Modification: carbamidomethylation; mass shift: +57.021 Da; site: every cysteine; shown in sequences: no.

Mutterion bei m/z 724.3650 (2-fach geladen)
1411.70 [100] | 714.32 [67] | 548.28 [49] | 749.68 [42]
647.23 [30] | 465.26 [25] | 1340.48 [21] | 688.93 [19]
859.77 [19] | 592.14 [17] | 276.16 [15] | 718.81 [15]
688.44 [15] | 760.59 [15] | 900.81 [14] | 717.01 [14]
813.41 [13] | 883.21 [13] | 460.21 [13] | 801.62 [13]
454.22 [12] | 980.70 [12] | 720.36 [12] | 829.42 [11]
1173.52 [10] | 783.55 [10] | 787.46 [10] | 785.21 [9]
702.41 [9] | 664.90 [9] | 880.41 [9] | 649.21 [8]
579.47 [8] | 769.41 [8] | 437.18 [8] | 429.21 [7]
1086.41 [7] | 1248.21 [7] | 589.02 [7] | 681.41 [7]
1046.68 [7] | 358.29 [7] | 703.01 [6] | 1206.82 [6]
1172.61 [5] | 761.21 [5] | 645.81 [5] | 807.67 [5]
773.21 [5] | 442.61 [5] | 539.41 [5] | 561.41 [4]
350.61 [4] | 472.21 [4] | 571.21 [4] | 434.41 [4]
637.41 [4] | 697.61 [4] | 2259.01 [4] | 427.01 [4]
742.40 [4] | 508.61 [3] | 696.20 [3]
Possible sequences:
1. EADSSVVLVNASTR (90%)
Formula: C59H102N18O24
Intensity explained: 25%
Bonds covered: 6 of 13
Protein match: Gamma-glutamyl phosphate reductase (proA, A0A975BNM0)
Peak assignments: 276.16 (y(2)), 434.41 (y(4)), 472.21 (b(5)-H2O), 548.28 (y(5)), 561.41 (a(6)), 571.21 (b(6)-H2O), 647.23 (y(6)), 688.44 (b(7)), 742.40 (y(7)-H2O), 760.59 (y(7)), 783.55 (b(8)-H2O), 801.62 (b(8)), 859.77 (y(8)), 900.81 (b(9)), 1172.61 (b(12))

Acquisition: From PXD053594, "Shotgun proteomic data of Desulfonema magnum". This one is from Desulfonema magnum str. Montpellier. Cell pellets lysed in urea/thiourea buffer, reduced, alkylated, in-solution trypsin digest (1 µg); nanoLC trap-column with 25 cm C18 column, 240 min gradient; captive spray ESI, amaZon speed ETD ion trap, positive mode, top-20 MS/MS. The sample: material: cells; medium: 3-phenylpropanoate; extract: whole-cell lysate, in-solution tryptic digest (shotgun). For digestion, trypsin was used. Source instrument: Bruker Daltonics amaZon series. Fragment masses are of low resolution, good to about 0.5 m/z.